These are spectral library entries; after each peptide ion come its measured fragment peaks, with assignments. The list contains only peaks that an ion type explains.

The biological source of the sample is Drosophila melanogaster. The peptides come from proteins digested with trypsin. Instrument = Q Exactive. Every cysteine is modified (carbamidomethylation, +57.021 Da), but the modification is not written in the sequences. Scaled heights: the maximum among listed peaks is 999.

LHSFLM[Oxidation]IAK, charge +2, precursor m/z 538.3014
110.072	484	H immonium
120.081	241	F immonium
129.102	324	y1-18
130.087	114	y1-17
147.113	222	y1
218.150	115	y2
223.155	173	a2
234.123	264	b4-18(2+)
251.150	999	b2
481.758	205	y8(2+)
529.296	90	parent-18(2+)
529.797	358	parent-17(2+)
738.416	119	y6
745.358	308	b6
761.456	479	y7-64
825.452	738	y7
898.515	261	y8-64
Certainty: almost certain, 99%